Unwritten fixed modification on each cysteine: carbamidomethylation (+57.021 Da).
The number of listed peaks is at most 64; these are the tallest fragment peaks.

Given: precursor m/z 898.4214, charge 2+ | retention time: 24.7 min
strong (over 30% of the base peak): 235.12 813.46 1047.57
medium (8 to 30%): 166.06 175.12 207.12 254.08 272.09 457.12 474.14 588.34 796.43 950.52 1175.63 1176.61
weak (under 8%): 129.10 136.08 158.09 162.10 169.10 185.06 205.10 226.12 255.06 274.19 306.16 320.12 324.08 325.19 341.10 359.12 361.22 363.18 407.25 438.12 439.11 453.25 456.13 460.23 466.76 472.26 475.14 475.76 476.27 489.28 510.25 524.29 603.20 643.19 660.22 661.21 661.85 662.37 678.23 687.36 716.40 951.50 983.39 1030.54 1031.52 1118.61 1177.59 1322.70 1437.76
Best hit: [Acetyl]-DNSDFGAPHPQVQSVR
Assignment confidence: moderate
Labelled peaks: 175.12 = y1; 274.19 = y2; 361.22 = y3; 489.28 = y4; 588.34 = y5; 716.40 = y6; 813.46 = y7; 950.52 = y8; 475.76 = y8++; 1047.57 = y9; 524.29 = y9++; 1118.61 = y10; 1175.63 = y11; 1322.70 = y12; 661.85 = y12++; 272.09 = b2; 359.12 = b3; 474.14 = b4; 678.23 = b6; 983.39 = b9; 158.09 = y1-NH3; 472.26 = y4-NH3; 796.43 = y7-NH3; 466.76 = y8-H2O++; 1030.54 = y9-NH3; 254.08 = b2-H2O; 255.06 = b2-NH3; 341.10 = b3-H2O; 456.13 = b4-H2O; 457.12 = b4-NH3; 603.20 = b5-H2O; 660.22 = b6-H2O; 661.21 = b6-NH3; 169.10 = int AP; 205.10 = int FG; 207.12 = int PH-CO; 235.12 = int PH; 306.16 = int APH; 320.12 = int DFG; 325.19 = int PQV; 363.18 = int HPQ; 460.23 = int PHPQ

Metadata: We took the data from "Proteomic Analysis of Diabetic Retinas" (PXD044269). The origin of the sample is Mus musculus. Conditions of this sample: strain: C57BL/6J; material: retina; extract: global proteome (no glycan enrichment). For digestion, trypsin was used. Spectra were recorded on LTQ Orbitrap Velos using HCD fragmentation.